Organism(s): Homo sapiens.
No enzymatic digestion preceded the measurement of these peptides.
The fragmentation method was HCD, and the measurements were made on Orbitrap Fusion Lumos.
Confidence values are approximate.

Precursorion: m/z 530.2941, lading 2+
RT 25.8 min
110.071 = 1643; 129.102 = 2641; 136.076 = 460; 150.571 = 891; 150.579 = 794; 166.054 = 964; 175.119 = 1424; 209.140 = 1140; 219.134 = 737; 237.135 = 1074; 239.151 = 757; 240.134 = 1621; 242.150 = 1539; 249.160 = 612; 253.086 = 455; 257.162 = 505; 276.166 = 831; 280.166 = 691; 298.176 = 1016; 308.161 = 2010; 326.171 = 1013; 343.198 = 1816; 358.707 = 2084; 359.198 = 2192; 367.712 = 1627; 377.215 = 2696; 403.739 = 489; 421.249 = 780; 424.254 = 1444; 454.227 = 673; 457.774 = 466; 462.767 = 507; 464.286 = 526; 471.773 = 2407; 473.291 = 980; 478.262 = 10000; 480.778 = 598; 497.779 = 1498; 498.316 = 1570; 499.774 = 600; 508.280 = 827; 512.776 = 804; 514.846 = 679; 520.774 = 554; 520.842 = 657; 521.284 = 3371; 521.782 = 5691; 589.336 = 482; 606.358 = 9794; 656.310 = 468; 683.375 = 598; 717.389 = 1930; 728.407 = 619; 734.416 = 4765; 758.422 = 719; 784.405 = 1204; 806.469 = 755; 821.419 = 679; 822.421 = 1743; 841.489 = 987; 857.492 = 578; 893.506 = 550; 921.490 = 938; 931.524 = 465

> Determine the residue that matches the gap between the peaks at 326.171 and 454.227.
gap=128.056; residue=glutamine (Q); residue mass=128.059

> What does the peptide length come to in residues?
Number of residues: 9.

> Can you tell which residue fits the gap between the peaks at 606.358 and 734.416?
Spacing 128.058 -> glutamine (Q), residue mass 128.059.

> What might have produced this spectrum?
1. (-17.03)-QTIQKTTTR, probability 99%

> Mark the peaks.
{"478.262": "y4", "606.358": "y5", "521.782": "precursor-NH3 2+", "734.416": "y6", "521.284": "precursor-H2O 2+", "377.215": "y3", "358.707": "y6-H2O 2+", "308.161": "b3-H2O", "717.389": "y6-NH3", "343.198": "internal-TIQ", "367.712": "y6 2+", "242.150": "internal-IQ", "424.254": "y7 2+", "175.119": "y1", "298.176": "a3", "326.171": "b3", "276.166": "y2", "454.227": "b4", "683.375": "b6", "257.162": "internal-QK", "589.336": "y5-NH3", "931.524": "y8-NH3"}

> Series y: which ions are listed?
y1, y2, y3, y4, y5, y6 and y7.